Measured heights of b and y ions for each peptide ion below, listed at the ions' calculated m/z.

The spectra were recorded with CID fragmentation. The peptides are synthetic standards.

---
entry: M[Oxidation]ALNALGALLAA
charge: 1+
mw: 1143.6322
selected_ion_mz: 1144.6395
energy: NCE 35
mzs: [517.244, 628.403, 630.328, 687.349, 758.387, 813.483, 871.471, 926.567, 984.555, 1055.592]
intensities: [10, 30, 50, 10, 60, 10, 330, 10, 739, 999]
ann: ["b5+", "y7+", "b6+", "b7+", "b8+", "y9+", "b9+", "y10+", "b10+", "b11+"]

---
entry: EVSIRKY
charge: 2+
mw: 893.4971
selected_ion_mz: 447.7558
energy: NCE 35
mzs: [182.081, 229.118, 290.184, 293.171, 310.176, 316.150, 333.700, 357.219, 383.235, 429.234, 466.277, 579.361, 585.336, 666.393, 713.430, 765.462]
intensities: [260, 120, 20, 40, 80, 20, 400, 609, 529, 300, 160, 100, 60, 999, 230, 10]
ann: ["y1+", "b2+", "y4++", "b5++", "y2+", "b3+", "y5++", "b6++", "y6++", "b4+", "y3+", "y4+", "b5+", "y5+", "b6+", "y6+"]

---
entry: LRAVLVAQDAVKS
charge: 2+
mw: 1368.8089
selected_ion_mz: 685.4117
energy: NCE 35
mzs: [234.145, 270.192, 333.213, 341.230, 404.250, 426.277, 440.298, 483.790, 519.277, 553.382, 568.843, 628.870, 632.890, 647.336, 652.450, 718.373, 723.488, 817.441, 851.546, 930.525, 966.573, 1037.610, 1100.631, 1136.679]
intensities: [80, 20, 20, 10, 70, 20, 40, 150, 100, 100, 30, 60, 90, 30, 270, 80, 110, 30, 90, 30, 280, 320, 40, 999]
ann: ["y2+", "b2+", "y3+", "b3+", "y4+", "b8++", "b4+", "b9++", "y5+", "b5+", "b11++", "y12++", "b12++", "y6+", "b6+", "y7+", "b7+", "y8+", "b8+", "y9+", "b9+", "b10+", "y11+", "b11+"]

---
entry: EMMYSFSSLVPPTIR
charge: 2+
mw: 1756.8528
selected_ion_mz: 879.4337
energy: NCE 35
mzs: [486.303, 583.356, 682.425, 683.872, 789.295, 795.509, 969.573, 1076.443, 1116.641, 1175.511, 1203.673]
intensities: [10, 999, 100, 20, 10, 20, 30, 50, 10, 480, 20]
ann: ["y4+", "y5+", "y6+", "y12++", "b6+", "y7+", "y9+", "b9+", "y10+", "b10+", "y11+"]

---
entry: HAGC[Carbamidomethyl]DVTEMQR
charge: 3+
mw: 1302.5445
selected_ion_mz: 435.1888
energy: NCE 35
mzs: [175.119, 217.613, 271.095, 282.134, 303.178, 320.629, 332.658, 371.153, 382.192, 426.155, 501.194, 541.182, 563.261, 565.224, 640.251, 664.308, 741.298, 870.341]
intensities: [141, 26, 64, 77, 115, 819, 794, 602, 64, 397, 115, 384, 397, 154, 487, 999, 77, 64]
ann: ["y1+", "y3++", "b5++", "y4++", "y2+", "b6++", "y5++", "b7++", "y6++", "b4+", "b9++", "b5+", "y4+", "b10++", "b6+", "y5+", "b7+", "b8+"]

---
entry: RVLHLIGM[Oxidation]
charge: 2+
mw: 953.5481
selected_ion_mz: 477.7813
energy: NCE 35
mzs: [166.053, 223.075, 253.664, 256.177, 310.206, 336.159, 366.748, 369.261, 395.258, 449.243, 506.320, 586.302, 619.404, 699.386, 732.488, 789.509]
intensities: [230, 669, 130, 40, 450, 330, 300, 220, 440, 240, 589, 160, 789, 30, 999, 220]
ann: ["y1+", "y2+", "b4++", "b2+", "b5++", "y3+", "b6++", "b3+", "b7++", "y4+", "b4+", "y5+", "b5+", "y6+", "b6+", "b7+"]